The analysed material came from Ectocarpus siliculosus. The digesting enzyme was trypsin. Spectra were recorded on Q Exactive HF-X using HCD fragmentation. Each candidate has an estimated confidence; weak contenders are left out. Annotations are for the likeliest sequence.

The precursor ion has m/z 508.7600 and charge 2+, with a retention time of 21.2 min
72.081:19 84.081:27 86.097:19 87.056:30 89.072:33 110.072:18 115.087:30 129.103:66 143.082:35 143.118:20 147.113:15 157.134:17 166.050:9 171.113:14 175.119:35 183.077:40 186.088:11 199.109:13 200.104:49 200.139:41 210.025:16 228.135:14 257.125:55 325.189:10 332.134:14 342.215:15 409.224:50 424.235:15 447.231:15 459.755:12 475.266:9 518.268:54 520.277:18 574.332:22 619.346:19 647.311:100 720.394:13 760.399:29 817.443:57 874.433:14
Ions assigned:
y(1)	175.119
y(4)	447.231
y(5)	518.268
y(6)	647.311
y(7)	760.399
y(8)	874.433
b(2)	143.082
b(3)	257.125
a(2)	115.087
immonium L/I	86.097
immonium N	87.056
Rank 1: AANIEANSAR - 0.99
Mods: none
Precursor error: +0.8 ppm
Backbone bonds with an ion: 6 of 9
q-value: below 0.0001
Protein: D-3-phosphoglycerate dehydrogenase (PGDH, D7FJJ0)
Location: 441-450
Organism: Ectocarpus siliculosus
Residues the ladder does not order: N7-A9